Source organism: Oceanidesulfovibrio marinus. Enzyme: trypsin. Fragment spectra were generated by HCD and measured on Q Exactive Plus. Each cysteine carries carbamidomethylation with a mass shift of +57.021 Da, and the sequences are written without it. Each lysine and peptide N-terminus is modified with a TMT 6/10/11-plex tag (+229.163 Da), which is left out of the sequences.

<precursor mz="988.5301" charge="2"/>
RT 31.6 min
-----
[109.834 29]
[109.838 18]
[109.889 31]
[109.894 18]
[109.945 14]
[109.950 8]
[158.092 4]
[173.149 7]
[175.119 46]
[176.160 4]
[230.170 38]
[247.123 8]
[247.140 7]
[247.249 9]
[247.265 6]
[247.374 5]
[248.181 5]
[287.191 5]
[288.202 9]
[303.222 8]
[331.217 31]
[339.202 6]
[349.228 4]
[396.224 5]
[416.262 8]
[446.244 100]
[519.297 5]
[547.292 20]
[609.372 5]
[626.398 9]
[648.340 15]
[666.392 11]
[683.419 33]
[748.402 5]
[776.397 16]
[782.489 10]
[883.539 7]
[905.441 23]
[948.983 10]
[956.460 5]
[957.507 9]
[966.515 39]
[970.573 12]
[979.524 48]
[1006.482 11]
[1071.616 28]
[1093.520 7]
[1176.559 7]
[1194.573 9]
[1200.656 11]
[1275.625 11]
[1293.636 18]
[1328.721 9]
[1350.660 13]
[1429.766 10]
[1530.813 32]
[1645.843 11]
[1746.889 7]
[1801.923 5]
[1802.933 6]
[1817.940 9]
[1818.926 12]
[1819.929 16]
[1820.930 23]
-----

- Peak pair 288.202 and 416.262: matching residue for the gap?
  That is a gap of 128.060, so it matches glutamine (Q) (residue mass 128.059).

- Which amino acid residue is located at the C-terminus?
  Arginine, i.e. R.

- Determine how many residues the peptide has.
  Peptide length = 16 residues.

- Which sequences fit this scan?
  1) TDTTQETSTVGPLQIR [0.99]

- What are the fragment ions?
  446.244 (b2); 979.524 (precursor-H2O++); 175.119 (y1); 230.170 (whole tag); 683.419 (y6); 1530.813 (y14); 331.217 (b1); 1071.616 (y10); 905.441 (b6); 547.292 (b3); 1293.636 (b10); 776.397 (b5); 648.340 (b4); 1350.660 (b11); 970.573 (y9); 1006.482 (b7); 1200.656 (y11); 1645.843 (y15); 1275.625 (b10-H2O); 666.392 (y6-NH3); 1429.766 (y13); 782.489 (y7); 626.398 (y5); 1194.573 (b9); 1328.721 (y12); 288.202 (y2); 303.222 (a1); 416.262 (y3); 1176.559 (b9-H2O); 883.539 (y8); 1093.520 (b8); 339.202 (PLQ internal); 1802.933 (b15 iso1); 748.402 (a5); 609.372 (y5-NH3); 396.224 (GPLQ internal); 519.297 (a3); 1801.923 (b15); 158.092 (y1-NH3)